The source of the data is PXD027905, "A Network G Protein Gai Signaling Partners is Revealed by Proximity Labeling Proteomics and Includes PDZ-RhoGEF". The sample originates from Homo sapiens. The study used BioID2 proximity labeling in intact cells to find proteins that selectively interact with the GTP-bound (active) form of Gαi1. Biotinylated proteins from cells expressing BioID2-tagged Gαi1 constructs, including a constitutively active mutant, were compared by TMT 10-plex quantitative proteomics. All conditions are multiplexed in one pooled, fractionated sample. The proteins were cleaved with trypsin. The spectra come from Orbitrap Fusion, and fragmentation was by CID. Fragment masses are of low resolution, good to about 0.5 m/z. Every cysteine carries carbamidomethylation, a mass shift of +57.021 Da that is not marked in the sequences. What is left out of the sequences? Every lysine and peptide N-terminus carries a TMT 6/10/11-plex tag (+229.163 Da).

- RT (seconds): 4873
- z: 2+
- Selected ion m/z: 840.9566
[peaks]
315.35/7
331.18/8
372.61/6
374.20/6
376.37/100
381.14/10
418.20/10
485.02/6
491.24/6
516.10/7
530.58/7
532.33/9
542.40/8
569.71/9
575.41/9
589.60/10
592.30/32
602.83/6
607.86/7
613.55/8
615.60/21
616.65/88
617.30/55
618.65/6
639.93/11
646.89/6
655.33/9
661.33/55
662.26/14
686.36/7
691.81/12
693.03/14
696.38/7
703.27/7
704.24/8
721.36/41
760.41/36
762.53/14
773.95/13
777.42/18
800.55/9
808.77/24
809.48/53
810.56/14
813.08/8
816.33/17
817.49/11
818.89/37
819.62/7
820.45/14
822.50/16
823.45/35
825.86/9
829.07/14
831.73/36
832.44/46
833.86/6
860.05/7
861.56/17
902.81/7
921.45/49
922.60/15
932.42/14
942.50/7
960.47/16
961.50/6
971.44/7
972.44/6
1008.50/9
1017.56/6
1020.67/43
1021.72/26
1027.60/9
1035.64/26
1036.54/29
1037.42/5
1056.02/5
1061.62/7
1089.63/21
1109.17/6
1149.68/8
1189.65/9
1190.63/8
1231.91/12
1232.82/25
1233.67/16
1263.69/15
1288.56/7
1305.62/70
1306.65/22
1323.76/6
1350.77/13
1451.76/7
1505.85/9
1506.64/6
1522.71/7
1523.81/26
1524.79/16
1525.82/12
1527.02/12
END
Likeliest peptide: TSNEVTVETDK (confidence 0.99)
Mods: only the fixed ones; Elemental formula: C65[13C]8H123N15[15N]2O27; Precursor mass error: +0.2 ppm; Bonds covered: 10 of 10; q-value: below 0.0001; Source protein: Protein FAM114A2 (FAM114A2, Q9NRY5); Residues: 223-233; Organism: Homo sapiens; Observed mass: 1679.899 Da; Order not fixed by the main ion series: none
Ion assignments: {"y1": 376.37, "b10": 1305.62, "b4": 661.33, "y6": 921.45, "y7": 1020.67, "y4": 721.36, "b5": 760.41, "precursor-H2O^2": 831.73, "y3": 592.30, "y7+i": 1021.72, "b10+i": 1306.65, "b8": 1089.63, "b6": 861.56, "b7": 960.47, "y9": 1263.69, "y6+i": 922.60, "b4+i": 662.26, "y5": 820.45, "y10": 1350.77, "b2": 418.20, "b3": 532.33, "y8^2 or y3-NH3": 575.41, "b9": 1190.63, "y8": 1149.68, "b1": 331.18, "b10-NH3": 1288.56, "a8": 1061.62, "b7-H2O": 942.50, "y2": 491.24, "b7+i": 961.50}